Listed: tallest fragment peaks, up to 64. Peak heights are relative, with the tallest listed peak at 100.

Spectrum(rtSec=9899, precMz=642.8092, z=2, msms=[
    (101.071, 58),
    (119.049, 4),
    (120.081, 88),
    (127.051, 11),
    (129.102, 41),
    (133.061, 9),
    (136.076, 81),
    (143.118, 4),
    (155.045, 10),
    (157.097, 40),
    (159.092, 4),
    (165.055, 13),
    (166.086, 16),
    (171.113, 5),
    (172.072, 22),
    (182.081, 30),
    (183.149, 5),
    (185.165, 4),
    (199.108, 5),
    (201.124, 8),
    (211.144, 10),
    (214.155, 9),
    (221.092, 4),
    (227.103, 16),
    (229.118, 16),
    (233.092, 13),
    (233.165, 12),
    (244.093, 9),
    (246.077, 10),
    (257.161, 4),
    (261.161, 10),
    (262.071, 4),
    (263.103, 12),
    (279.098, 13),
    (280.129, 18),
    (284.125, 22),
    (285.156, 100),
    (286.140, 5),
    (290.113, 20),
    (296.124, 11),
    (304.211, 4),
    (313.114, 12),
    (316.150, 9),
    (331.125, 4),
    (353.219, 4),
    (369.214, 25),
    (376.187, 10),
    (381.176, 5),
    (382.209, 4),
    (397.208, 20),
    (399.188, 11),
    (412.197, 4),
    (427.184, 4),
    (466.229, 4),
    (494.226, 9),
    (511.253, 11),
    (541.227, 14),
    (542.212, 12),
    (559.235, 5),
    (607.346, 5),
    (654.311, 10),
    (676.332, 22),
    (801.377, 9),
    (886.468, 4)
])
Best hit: QDSIDLFLGNY
Posterior probability: 99%
Other candidates: -
Mods: none
Chemical formula: C58H85N13O20
Monoisotopic mass: 1283.6034 Da
Precursor error: +0.4 ppm
Matched intensity: 48%
Bonds covered: 6 of 10
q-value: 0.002
Taxon: Homo sapiens
Measured neutral mass: 1283.604 Da
Residues whose order the peaks leave open: Q1-D2, I4-D5, L6-F7, L8-G9
What each peak is:
- int(LGN), 285.156
- imm(F), 120.081
- imm(Y), 136.076
- a1, 101.071
- y1, 182.081
- b5-18, 541.227
- y2-17, 279.098
- b3-18, 313.114
- b5-17, 542.212
- y2, 296.124
- int(DLF), 376.187
- b6-18, 654.311
- int(DSI), 316.150
- b2, 244.093
- b7-18, 801.377
- b5, 559.235
- y4, 466.229
- b3, 331.125
- b4-17, 427.184

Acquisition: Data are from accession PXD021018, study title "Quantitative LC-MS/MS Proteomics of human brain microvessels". The sample under study is from Homo sapiens. Sample details: material: brain microvessels; extract: tryptic peptides (FASP). Protein cleavage by trypsin. For these measurements the instrument was Q Exactive HF and fragmentation was done by HCD.